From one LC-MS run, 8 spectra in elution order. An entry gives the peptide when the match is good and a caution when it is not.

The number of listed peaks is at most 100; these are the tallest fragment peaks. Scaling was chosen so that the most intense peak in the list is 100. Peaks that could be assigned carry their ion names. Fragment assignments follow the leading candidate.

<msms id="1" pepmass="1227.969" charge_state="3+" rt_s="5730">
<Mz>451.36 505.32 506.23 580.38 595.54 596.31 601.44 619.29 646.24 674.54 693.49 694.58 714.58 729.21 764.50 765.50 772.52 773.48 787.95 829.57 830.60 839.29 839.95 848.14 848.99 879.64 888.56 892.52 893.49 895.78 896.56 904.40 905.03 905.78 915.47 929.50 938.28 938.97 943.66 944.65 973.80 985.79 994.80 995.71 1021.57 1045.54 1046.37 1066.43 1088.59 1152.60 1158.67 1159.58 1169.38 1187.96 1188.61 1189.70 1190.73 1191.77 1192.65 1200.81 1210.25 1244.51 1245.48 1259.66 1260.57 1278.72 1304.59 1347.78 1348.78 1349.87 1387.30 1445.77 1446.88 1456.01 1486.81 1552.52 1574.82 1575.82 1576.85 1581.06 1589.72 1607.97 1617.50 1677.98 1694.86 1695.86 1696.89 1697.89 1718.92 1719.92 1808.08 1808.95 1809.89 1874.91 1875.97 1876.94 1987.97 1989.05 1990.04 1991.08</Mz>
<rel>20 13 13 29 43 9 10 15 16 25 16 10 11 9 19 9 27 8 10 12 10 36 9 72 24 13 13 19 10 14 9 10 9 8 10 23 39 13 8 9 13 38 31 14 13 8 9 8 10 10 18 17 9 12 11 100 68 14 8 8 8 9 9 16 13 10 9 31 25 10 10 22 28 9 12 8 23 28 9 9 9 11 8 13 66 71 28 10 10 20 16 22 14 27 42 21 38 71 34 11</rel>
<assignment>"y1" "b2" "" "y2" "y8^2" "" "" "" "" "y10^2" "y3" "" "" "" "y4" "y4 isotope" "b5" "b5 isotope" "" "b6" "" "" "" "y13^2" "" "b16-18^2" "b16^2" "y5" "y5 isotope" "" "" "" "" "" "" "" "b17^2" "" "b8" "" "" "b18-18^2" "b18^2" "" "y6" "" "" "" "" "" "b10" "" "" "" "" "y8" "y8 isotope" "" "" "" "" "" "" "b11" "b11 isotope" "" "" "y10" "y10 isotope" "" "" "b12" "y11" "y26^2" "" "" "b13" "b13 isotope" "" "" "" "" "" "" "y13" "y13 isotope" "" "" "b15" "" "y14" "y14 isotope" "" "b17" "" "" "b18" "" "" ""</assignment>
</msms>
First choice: [+304.2071]-SLGPLGGGSQTWEGSGVLPC[+47.9847]VGTPAEQALEK[+304.2071]
Estimated probability: 85%
Elemental formula: C147[13C]14H259N37[15N]4O54S; Neutral mass: 3680.885 Da

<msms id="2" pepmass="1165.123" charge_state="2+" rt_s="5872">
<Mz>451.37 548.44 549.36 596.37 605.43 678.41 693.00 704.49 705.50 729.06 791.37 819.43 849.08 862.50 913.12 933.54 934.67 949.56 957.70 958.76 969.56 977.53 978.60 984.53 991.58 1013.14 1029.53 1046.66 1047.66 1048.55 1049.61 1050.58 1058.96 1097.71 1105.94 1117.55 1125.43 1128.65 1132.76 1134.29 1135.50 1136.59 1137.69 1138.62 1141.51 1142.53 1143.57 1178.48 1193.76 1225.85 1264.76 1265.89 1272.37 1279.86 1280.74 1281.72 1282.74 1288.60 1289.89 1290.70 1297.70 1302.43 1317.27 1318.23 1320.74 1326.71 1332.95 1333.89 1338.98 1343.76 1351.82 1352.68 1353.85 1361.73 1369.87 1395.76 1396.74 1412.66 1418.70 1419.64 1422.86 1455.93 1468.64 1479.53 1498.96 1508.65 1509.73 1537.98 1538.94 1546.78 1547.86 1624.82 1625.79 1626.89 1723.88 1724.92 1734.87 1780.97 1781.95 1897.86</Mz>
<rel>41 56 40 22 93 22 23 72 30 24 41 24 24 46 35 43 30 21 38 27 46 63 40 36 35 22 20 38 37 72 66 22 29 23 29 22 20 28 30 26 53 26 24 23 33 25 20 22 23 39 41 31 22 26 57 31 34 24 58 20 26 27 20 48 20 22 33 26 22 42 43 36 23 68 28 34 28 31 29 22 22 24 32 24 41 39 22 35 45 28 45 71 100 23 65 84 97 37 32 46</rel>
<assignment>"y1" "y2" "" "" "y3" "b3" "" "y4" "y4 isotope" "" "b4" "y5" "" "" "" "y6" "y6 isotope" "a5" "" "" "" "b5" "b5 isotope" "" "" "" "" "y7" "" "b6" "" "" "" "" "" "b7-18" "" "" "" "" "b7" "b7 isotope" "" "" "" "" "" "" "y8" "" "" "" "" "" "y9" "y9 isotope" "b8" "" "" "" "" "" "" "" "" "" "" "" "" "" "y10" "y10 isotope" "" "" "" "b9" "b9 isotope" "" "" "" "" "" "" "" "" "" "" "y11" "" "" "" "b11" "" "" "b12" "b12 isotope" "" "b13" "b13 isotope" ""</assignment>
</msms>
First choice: [+304.2071]-EDELWASFLNDVGPK[+304.2071] selected as M+1
Estimated probability: 99%
Elemental formula: C94[13C]14H164N20[15N]4O32; Neutral mass: 2328.231 Da (M+1 peak)

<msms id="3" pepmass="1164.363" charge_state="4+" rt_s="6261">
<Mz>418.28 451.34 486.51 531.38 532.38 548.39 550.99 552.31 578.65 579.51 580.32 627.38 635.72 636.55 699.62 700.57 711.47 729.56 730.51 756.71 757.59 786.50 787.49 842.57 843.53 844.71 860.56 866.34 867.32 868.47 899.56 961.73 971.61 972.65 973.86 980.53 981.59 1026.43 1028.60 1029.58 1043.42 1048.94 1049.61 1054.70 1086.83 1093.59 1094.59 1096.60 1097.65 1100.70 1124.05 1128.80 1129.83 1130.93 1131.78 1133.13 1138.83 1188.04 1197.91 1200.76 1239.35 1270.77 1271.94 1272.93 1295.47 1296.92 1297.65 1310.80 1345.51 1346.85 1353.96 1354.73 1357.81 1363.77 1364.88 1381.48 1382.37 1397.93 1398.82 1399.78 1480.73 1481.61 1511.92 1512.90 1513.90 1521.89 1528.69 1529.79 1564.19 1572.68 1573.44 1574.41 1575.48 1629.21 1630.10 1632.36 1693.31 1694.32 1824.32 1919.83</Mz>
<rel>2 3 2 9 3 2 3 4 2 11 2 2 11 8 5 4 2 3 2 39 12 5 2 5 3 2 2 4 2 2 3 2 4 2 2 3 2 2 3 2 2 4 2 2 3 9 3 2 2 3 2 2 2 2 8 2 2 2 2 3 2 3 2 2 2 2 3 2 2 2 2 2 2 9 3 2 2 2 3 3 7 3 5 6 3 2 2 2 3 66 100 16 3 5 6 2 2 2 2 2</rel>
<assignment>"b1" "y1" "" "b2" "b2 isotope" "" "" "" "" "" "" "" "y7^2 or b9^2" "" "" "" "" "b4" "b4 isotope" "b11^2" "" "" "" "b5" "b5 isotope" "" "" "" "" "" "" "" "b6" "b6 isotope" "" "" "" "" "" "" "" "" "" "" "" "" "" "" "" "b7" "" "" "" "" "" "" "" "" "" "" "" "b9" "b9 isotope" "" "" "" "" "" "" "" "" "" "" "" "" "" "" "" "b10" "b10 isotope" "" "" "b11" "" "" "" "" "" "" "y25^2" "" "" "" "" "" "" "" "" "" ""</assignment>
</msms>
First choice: [+304.2071]-IIPTLEEGLQLPSPTATSQLPLESDAVEC[+47.9847]LNYQHYK[+304.2071]
Estimated probability: 75%
Neutral mass: 4653.423 Da

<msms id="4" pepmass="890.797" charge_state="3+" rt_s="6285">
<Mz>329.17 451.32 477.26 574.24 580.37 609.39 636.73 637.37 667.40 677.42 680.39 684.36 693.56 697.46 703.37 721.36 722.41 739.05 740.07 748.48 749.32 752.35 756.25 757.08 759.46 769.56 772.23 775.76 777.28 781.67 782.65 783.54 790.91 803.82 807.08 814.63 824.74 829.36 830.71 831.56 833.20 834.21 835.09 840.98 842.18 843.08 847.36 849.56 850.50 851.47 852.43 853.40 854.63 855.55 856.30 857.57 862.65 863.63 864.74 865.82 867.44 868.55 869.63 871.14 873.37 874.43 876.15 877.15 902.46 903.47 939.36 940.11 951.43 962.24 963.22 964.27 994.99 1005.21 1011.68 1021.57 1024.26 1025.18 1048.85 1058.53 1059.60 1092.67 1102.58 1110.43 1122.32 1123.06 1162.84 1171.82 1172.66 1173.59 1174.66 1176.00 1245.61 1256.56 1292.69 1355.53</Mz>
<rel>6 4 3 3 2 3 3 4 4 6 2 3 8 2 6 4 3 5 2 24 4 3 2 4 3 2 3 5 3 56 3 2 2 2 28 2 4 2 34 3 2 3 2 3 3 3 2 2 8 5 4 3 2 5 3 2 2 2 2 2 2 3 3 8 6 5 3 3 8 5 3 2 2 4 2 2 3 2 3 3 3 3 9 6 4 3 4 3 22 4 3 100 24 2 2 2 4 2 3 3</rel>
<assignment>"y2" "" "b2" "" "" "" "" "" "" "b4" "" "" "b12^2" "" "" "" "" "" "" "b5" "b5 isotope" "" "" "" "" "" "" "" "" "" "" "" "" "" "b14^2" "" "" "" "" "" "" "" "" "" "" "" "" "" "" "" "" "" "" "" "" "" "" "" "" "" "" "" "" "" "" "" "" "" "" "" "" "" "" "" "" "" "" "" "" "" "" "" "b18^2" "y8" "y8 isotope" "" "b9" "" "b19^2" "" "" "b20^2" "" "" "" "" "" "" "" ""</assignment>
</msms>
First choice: [+304.2071]-GDTVAPGAEGLLNLRPDDFVFY
Estimated probability: 99%
Elemental formula: C116[13C]7H185N27[15N]2O37; Neutral mass: 2669.369 Da; Specificity: one end was not made by the enzyme

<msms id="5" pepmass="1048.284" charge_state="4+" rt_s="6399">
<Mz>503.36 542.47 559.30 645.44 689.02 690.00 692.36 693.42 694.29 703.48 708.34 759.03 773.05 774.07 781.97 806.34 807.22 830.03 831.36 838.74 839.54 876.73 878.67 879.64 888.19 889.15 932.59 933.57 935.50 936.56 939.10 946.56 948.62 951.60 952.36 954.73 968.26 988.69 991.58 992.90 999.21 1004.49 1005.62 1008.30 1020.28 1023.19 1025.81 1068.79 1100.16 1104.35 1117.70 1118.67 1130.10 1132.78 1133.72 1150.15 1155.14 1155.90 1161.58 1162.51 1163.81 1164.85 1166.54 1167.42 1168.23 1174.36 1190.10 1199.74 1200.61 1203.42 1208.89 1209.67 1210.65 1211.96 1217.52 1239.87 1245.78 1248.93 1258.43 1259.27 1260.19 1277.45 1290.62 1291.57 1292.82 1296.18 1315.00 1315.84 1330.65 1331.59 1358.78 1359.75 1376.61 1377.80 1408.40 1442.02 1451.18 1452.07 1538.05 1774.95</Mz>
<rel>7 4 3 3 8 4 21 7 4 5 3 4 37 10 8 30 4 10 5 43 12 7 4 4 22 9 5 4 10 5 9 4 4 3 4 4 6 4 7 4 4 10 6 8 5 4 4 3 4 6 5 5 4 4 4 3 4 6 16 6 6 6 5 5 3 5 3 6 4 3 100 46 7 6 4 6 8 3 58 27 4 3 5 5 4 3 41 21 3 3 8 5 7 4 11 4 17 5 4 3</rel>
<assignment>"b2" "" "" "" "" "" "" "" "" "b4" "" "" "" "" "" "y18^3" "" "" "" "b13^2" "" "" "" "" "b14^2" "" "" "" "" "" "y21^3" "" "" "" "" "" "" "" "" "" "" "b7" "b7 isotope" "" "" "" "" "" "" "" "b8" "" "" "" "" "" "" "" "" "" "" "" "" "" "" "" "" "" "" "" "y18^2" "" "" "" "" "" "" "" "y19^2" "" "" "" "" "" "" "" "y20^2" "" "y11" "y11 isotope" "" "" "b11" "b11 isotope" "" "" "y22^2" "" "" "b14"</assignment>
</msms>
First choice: [+304.2071]-VVSLN[+0.9840]GELGDSWIVPLDNLTK[+304.2071]DDLDEEEDTHL
Estimated probability: 95%
Elemental formula: C171[13C]14H291N39[15N]4O66; Neutral mass: 4189.107 Da

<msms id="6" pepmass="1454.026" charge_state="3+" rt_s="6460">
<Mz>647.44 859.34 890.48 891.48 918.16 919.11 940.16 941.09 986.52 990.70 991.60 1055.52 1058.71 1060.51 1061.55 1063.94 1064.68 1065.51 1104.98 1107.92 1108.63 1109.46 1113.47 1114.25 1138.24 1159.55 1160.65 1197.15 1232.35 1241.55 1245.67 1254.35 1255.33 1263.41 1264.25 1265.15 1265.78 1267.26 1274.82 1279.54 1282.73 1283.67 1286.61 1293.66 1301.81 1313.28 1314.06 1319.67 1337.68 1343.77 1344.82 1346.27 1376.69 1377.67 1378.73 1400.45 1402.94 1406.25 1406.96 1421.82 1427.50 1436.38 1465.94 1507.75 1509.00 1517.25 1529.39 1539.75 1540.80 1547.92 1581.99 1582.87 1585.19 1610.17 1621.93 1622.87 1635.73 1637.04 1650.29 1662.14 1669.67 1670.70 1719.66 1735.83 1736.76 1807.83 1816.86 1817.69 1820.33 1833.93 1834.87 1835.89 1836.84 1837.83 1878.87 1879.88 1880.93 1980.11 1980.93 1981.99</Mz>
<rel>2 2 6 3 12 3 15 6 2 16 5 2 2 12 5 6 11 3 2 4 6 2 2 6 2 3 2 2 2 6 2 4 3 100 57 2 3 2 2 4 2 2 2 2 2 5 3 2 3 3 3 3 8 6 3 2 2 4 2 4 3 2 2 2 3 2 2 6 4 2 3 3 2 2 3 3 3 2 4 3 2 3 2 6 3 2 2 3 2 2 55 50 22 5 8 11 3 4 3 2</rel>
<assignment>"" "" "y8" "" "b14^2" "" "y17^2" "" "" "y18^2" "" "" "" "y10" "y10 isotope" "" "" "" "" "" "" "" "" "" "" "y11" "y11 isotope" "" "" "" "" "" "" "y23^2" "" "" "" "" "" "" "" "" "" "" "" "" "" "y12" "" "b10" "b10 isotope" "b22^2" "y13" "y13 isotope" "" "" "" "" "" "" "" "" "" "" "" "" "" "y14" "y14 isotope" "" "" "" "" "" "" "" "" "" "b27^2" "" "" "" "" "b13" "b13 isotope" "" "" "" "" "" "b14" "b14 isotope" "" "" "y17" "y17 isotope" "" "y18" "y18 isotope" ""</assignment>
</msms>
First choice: [+304.2071]-LFGGSSDLM[+15.9949]DYDNVPTTVFTPLEYGC[+57.0215]VGLSEEEAVAR selected as M+1
Estimated probability: 85%
Lower-ranked matches: [+304.2071]-LFGGSSDLM[+15.9949]DYDN[+0.9840]VPTTVFTPLEYGC[+57.0215]VGLSEEEAVAR 5%
Elemental formula: C185[13C]7H293N43[15N]2O66S2; Neutral mass: 4359.056 Da (M+1 peak)

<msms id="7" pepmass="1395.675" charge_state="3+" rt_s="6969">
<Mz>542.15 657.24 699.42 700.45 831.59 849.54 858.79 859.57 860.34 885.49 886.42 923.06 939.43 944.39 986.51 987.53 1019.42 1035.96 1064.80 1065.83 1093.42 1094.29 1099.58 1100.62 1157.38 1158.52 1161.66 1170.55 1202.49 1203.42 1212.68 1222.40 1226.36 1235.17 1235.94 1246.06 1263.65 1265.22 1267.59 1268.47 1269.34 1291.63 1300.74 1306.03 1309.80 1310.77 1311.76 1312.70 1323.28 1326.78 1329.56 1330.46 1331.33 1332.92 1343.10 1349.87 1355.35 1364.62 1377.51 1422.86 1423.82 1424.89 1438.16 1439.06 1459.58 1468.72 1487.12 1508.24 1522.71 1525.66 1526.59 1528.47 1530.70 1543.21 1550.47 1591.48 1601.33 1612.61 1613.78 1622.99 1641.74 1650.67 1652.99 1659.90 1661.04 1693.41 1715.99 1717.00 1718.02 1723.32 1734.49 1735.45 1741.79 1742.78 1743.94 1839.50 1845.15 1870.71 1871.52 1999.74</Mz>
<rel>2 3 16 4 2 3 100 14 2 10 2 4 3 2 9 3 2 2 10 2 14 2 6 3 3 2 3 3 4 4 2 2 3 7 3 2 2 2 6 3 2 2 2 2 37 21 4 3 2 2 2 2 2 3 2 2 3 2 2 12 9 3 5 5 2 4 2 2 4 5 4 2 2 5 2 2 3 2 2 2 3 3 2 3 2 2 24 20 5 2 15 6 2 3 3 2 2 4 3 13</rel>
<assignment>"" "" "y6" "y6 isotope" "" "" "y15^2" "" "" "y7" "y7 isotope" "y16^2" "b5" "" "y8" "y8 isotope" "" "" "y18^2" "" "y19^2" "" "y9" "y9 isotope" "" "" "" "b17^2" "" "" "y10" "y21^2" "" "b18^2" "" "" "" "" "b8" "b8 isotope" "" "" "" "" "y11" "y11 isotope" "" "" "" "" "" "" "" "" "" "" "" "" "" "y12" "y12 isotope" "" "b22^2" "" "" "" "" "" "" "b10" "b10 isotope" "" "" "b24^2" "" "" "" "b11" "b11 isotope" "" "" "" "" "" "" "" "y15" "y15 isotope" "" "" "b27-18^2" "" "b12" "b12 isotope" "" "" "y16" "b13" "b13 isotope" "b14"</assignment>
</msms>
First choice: [+304.2071]-DNM[+15.9949]EEDNVEESEEEGPWEPPVLPILTWPVLQSR selected as M+1
Estimated probability: 99%
Elemental formula: C178[13C]7H280N42[15N]2O64S; Neutral mass: 4184.003 Da (M+1 peak)

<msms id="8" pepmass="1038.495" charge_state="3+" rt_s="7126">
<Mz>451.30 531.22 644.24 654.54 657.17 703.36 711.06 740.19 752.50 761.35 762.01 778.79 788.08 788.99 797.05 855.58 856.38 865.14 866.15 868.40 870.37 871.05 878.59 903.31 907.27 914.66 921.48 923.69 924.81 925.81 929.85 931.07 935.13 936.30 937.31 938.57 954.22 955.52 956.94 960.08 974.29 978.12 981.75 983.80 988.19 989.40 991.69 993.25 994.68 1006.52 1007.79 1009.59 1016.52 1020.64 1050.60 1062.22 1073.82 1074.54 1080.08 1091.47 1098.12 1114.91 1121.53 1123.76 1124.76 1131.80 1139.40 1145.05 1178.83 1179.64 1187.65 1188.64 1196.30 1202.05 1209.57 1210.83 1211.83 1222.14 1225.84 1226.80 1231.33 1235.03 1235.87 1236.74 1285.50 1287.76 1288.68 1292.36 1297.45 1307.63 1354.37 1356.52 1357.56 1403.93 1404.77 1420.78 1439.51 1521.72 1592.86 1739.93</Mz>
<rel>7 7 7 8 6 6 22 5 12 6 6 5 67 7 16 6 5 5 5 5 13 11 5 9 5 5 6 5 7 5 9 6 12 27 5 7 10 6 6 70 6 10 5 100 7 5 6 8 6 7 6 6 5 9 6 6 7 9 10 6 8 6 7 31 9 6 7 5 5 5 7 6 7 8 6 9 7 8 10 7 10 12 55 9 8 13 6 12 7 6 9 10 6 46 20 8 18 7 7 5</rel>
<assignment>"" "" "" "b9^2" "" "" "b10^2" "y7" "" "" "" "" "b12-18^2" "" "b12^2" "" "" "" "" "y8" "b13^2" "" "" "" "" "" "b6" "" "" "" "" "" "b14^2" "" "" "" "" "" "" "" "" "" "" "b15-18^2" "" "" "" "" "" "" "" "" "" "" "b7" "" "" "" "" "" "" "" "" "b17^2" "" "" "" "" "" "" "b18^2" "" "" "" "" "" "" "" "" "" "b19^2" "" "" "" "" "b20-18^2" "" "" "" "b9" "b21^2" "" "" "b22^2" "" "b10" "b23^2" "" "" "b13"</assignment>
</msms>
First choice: [+304.2071]-VGTDMLEEQITAFEDYVQSMDVAAF
Estimated probability: 90%
Elemental formula: C131[13C]7H210N28[15N]2O47S2; Neutral mass: 3112.463 Da; Specificity: one end was not made by the enzyme

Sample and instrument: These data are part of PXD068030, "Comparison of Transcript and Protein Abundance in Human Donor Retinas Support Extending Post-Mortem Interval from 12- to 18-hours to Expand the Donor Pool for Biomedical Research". The specimen is from Homo sapiens. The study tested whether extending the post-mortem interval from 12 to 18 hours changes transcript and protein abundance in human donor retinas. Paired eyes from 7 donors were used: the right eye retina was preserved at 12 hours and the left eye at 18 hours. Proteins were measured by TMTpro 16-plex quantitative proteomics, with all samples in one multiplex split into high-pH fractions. Conditions of this sample: material: retina (macular punch inferior to fovea); mixed in multiplex: post-mortem interval 12 h and 18 h, 7 donors; fraction: high pH fraction 27% acetonitrile. For digestion, trypsin was used. Acquisition details: instrument Orbitrap Eclipse, fragmentation CID. Fragment tolerance: 0.5 m/z.